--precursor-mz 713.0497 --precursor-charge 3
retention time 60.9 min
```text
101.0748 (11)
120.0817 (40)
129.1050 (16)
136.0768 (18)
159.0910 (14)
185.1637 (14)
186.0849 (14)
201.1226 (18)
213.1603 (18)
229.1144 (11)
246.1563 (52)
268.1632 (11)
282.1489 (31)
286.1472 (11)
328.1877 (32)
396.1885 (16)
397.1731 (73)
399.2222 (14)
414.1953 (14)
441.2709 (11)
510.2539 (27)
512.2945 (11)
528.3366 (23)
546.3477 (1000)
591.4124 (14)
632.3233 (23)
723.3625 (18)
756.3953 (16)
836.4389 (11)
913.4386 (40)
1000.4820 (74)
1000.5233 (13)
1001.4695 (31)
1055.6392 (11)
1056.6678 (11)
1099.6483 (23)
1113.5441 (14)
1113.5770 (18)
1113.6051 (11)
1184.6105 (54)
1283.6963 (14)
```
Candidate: QGLDLVDLVALSGSHTIGDAR
Confidence: fairly confident
Mods: none; Molecular formula: C91H153N27O32; Monoisotopic mass: 2136.1175 Da; Error: +4.6 ppm; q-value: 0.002; Order taken from the database: Q1-G2, L3-D4, L5-V6, D7-V9, G13-D19, A20-R21
Fragment assignments:
- y2, 246.16
- y9, 913.44
- y10, 1000.48
- y11, 1113.58
- y12, 1184.61
- y15^2, 756.40
- b2, 186.08
- b4, 414.20
- b3-NH3, 282.15
- b4-H2O, 396.19
- b4-NH3, 397.17
- b5-NH3, 510.25
- b7-H2O, 723.36
- b8-H2O, 836.44
- internal-DLV, 328.19
- internal-GLDL, 399.22
- internal-LDLV, 441.27

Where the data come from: The biological source of the sample is Cannabis sativa. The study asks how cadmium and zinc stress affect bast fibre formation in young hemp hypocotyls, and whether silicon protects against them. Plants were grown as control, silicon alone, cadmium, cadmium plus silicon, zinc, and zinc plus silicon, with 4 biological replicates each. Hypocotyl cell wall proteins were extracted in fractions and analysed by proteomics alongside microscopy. The sample: material: hypocotyl; treatment: control. The protease used was trypsin. Recorded with CID fragmentation (instrument: TripleTOF 6600).